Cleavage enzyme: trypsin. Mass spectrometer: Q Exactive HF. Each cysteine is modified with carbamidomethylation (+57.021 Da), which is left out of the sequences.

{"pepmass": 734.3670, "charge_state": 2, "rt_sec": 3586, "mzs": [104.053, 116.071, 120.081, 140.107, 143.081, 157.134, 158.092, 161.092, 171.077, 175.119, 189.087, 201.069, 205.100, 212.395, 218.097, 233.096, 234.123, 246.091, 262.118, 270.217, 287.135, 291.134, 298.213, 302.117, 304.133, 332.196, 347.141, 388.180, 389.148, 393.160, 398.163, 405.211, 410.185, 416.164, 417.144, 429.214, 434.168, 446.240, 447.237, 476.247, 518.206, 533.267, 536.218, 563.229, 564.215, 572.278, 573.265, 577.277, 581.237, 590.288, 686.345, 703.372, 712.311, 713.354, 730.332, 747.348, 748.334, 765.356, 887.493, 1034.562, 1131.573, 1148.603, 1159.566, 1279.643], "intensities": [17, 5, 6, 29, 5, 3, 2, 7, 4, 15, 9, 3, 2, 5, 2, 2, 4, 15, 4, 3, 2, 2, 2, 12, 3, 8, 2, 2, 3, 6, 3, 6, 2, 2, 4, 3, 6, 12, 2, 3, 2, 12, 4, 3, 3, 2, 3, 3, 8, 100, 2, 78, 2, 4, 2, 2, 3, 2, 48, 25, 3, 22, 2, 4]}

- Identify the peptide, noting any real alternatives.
  STMNFK[+56.0262]IGGATER
Probability correct: 0.90

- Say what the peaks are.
  104.053 Imm-M | 120.081 Imm-F | 158.092 y1-NH3 | 161.092 a2 | 171.077 b2-H2O | 175.119 y1 | 189.087 b2 | 205.100 int TM-CO | 218.097 int MN-CO | 233.096 int TM | 234.123 int NF-CO | 246.091 int MN | 262.118 int NF | 270.217 int K[+56.0262]I-CO | 287.135 y2-NH3 | 298.213 int K[+56.0262]I | 302.117 b3-H2O | 332.196 int FK[+56.0262] | 347.141 int TMN | 388.180 y3-NH3 | 393.160 int MNF | 405.211 y3 | 416.164 b4-H2O | 417.144 b4-NH3 | 434.168 b4 | 446.240 int NFK[+56.0262] | 476.247 y4 | 533.267 y5 | 563.229 b5-H2O | 564.215 b5-NH3 | 572.278 y6-H2O | 573.265 y6-NH3 | 577.277 int MNFK[+56.0262] | 581.237 b5 | 590.288 y6 | 686.345 y7-NH3 | 703.372 y7 | 747.348 b6-H2O | 748.334 b6-NH3 | 765.356 b6 | 887.493 y8 | 1034.562 y9 | 1131.573 y10-NH3 | 1148.603 y10 | 1279.643 y11

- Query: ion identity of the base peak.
  mz=590.288; ion=y6; description=the last 6 residues (GGATER), charge 1+

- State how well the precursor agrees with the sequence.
  Compared with the calculated m/z (734.3667), the error amounts to +0.5 ppm.

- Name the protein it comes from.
  Fumarate hydratase, mitochondrial (Fh, P97807), residues 72 to 84.